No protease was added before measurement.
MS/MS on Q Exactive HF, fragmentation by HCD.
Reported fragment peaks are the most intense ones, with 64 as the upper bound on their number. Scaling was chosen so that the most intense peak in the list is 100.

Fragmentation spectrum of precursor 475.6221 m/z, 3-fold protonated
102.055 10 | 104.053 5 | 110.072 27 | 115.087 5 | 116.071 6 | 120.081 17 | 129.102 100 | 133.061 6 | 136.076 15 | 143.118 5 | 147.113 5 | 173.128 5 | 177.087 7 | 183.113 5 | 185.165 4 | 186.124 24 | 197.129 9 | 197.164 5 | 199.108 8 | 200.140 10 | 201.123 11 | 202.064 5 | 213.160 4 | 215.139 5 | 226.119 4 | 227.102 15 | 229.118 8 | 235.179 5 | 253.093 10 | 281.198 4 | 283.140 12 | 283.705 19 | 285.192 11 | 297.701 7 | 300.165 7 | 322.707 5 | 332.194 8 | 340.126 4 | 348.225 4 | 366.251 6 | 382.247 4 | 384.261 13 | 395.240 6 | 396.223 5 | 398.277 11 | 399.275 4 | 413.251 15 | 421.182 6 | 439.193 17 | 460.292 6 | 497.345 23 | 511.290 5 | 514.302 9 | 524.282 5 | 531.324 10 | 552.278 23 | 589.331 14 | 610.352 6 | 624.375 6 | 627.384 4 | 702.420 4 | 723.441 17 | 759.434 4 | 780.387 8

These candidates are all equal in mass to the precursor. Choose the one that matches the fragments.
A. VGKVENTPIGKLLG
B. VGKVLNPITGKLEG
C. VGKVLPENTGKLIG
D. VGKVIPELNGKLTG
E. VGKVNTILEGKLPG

Candidate D. Matched fragment ions of the b and y series: 2 for A, 3 for B, 6 for C, 8 for D and 2 for E.

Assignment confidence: 99%
Peak annotations:
- imm(E), 102.055
- a2, 129.102
- y2, 177.087
- y4-NH3 2+, 201.123
- b3, 285.192
- b6 2+, 297.701
- internal NGK, 300.165
- b4-H2O, 366.251
- b4, 384.261
- internal GKVI, 398.277
- internal LNGK, 413.251
- b5, 497.345
- y6, 589.331
- y7, 702.420
- b7, 723.441